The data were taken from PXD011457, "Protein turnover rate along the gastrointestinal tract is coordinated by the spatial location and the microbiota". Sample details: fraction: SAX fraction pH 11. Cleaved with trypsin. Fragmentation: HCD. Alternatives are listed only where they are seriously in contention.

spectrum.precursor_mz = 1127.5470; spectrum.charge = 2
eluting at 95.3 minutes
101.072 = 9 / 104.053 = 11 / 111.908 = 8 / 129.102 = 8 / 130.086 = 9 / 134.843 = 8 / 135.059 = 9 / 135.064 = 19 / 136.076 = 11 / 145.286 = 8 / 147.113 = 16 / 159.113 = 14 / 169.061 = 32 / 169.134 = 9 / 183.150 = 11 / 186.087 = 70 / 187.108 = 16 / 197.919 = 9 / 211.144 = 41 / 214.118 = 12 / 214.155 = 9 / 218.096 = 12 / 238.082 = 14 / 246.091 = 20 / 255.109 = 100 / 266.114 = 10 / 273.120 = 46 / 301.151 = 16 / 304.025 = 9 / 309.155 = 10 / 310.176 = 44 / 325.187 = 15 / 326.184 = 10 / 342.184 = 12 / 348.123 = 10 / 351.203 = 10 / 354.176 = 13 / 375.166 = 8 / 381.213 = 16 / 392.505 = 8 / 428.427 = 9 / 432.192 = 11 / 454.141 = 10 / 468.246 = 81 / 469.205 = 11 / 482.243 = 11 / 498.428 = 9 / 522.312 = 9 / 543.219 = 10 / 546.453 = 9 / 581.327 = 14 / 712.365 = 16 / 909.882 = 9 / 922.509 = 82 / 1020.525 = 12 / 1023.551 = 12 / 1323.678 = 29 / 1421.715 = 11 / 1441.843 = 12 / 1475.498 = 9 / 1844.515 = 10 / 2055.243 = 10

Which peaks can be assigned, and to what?
y1 +K 147.113
y2 +Y 310.176
y3 +A 381.213
y4 +S 468.246
y5 +L 581.327
y6 +M 712.365
y8 +PL 922.509
y9 +T 1023.551
b2 +GQ 186.087
b3 +S 273.120
y1-H2O 129.102
y1-NH3 130.086
b2-NH3 169.061
b3-H2O 255.109
b4-H2O 354.176
b5-NH3 469.205
internal SV-CO 159.113
internal PL-CO 183.150
internal SV 187.108
internal PL 211.144
internal VN 214.118
internal NM-CO 218.096
internal NM 246.091
internal SVN 301.151
internal PLM 342.184
internal MTD 348.123
internal SVNM 432.192
imm. Q 101.072
imm. M 104.053
imm. Y 136.076

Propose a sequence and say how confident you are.
GQSVNMTDVNGQTPLMLSAYK
Estimated confidence: very high

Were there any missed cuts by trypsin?
The peptide contains none.

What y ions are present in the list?
y1, y2, y3, y4, y5, y6, y8 and y9.

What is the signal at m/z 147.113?
That's y1 at m/z 147.113, in other words the last residue (K), charge 1+.

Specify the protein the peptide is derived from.
Palmitoyltransferase ZDHHC13 (Zdhhc13, Q9CWU2), residues 172 to 192.